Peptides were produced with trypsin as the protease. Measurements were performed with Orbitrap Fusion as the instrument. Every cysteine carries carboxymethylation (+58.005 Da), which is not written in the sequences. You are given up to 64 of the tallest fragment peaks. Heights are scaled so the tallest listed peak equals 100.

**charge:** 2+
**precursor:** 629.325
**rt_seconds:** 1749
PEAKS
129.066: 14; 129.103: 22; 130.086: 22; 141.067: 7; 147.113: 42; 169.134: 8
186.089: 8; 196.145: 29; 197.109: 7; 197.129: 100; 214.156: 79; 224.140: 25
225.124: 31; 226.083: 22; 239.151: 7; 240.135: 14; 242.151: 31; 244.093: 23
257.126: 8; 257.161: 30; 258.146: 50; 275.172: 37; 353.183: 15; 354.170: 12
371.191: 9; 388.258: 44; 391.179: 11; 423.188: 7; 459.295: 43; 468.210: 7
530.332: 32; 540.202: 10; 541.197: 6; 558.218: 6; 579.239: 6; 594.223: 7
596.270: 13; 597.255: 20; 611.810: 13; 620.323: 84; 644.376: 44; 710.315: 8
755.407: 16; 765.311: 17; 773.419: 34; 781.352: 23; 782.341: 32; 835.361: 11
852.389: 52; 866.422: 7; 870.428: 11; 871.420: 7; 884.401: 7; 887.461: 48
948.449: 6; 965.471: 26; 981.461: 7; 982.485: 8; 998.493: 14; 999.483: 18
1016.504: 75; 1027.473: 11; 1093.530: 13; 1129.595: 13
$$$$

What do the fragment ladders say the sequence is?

The precursor appears at m/z 629.325 with charge 2+; its neutral mass is 1256.635 Da.

For the y series, read from the C-terminus and start from water plus a proton (19.018):
y1 147.113: +128.095 = K
y2 275.172: +128.059 = Q
y3 388.258: +113.086 = L/I
y4 459.295: +71.037 = A
y5 530.332: +71.037 = A
y6 644.376: +114.044 = N
y7 773.419: +129.043 = E
y8 887.461: +114.042 = N
y9 1016.504: +129.043 = E
y10 1129.595: +113.091 = L/I
From the final y ion to the whole peptide (MH+): 128.05 = Q

In the b series, reading runs from the N-terminus and begins at a proton (1.007):
b2 242.151: +241.144 = a gap (could be L/I + Q, in either order)
b3 371.191: +129.040 = E

QLENENAALQK, calculated mass 1256.636 Da, is the peptide that was matched. These steps cannot tell L from I.

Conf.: very strong
Matched peaks: 620.323 parent-H2O^2; 214.156 a2; 1016.504 y9; 852.389 b8-H2O; 258.146 y2-NH3; 887.461 y8; 644.376 y6; 388.258 y3; 459.295 y4; 147.113 y1; 275.172 y2; 773.419 y7; 782.341 b7-NH3; 530.332 y5; 225.124 b2-NH3; 242.151 b2; 257.161 y2-H2O; 965.471 b9-H2O; 224.140 b2-H2O; 244.093 EN internal; 781.352 b7-H2O; 130.086 y1-NH3; 129.103 y1-H2O; 226.083 EN-H2O internal; 597.255 b5-NH3; 999.483 y9-NH3; 755.407 y7-H2O; 353.183 b3-H2O; 998.493 y9-H2O; 1093.530 b10-H2O; 596.270 b5-H2O; 1129.595 y10; 354.170 b3-NH3; 870.428 y8-NH3; 371.191 b3; 710.315 b6-H2O; 186.089 NA internal; 257.126 NAA internal; 468.210 b4-NH3